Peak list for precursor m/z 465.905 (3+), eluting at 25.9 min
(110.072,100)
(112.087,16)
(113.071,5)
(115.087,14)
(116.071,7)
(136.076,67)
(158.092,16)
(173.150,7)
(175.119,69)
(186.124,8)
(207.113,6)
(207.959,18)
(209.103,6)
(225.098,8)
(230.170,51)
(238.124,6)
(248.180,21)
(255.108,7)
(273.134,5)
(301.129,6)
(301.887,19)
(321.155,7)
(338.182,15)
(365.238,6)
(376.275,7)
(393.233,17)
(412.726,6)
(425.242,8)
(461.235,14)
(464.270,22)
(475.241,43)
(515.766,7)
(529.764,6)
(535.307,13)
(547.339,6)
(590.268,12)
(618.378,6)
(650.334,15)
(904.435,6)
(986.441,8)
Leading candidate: [TMT6plex]-YAADRN[Deamidated]HYR
Confidence: 99%
Theoretical neutral mass: 1394.6894 Da | Intensity explained: 76% | Cleavages seen: 8 of 8 | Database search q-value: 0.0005 | Observed mass: 1394.693 Da
What each peak is: 110.072 [imm. H], 112.087 [imm. R-NH3], 136.076 [imm. Y], 158.092 [y1-NH3], 175.119 [y1], 230.170 [intact tag], 238.124 [y3 2+], 273.134 [int(HY-CO)], 301.129 [int(HY)], 321.155 [y2-NH3], 338.182 [y2], 365.238 [a1], 393.233 [b1], 461.235 [b6 2+], 464.270 [b2], 475.241 [y3], 529.764 [b7 2+], 535.307 [b3], 590.268 [y4], 650.334 [b4], 904.435 [b6-NH3], 986.441 [y8-NH3]

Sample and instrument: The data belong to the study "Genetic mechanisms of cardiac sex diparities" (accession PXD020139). Sample organism: Mus musculus. Recorded for this sample: material: heart; mixed conditions: sexes and strains or genotypes in one TMT set; fraction: 3. Protease used: trypsin. Run on Q Exactive HF, fragmented with HCD.